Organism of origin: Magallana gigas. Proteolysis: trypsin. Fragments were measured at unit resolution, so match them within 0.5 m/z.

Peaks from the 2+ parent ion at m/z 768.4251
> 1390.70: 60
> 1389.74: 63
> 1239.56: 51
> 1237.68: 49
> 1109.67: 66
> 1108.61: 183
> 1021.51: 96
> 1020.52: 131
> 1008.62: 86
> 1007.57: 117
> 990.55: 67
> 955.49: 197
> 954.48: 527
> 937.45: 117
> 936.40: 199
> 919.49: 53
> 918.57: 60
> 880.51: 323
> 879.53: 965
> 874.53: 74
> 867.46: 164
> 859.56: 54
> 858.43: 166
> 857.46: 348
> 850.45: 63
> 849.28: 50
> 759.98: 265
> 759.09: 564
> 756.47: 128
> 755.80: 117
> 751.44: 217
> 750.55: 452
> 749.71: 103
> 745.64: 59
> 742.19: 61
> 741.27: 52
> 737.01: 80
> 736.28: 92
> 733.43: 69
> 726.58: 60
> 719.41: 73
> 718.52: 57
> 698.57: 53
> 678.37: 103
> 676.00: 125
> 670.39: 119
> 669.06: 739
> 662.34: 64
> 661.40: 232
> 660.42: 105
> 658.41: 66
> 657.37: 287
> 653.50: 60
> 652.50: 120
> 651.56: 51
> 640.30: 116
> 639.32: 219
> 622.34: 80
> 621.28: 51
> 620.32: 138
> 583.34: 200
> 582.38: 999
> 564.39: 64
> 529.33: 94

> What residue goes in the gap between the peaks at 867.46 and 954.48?
Between the peaks lies a gap of 87.02, matching serine (S), for which the residue mass is 87.03.

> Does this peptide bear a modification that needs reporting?
No modification to report.

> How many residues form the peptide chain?
Residue count: 14.

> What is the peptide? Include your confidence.
1. GQLETQPLSPPLQK 0.99

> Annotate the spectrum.
y5	582.38
y8	879.53
precursor-18(2+)	759.09
b9	954.48
y8 isotope	880.51
b6	657.37
b6-18	639.32
y5 isotope	583.34
b9-18	936.40
b9 isotope	955.49
y10	1108.61
b8	867.46
y12(2+)	676.00
y9	1007.57
b5	529.33
b7-18	736.28
y9 isotope	1008.62
y9-17	990.55
b6 isotope	658.41
y10 isotope	1109.67
y5-18	564.39
b8-17	850.45
b13	1389.74
b13 isotope	1390.70
y11	1237.68

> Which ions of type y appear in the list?
y5, y8, y9, y10, y11 and y12.

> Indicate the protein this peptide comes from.
NADH-ubiquinone oxidoreductase 75 kDa subunit, mitochondrial (CGI_10021398, K1RIT6), residues 683 to 696 (other genes whose proteins hold it: 4).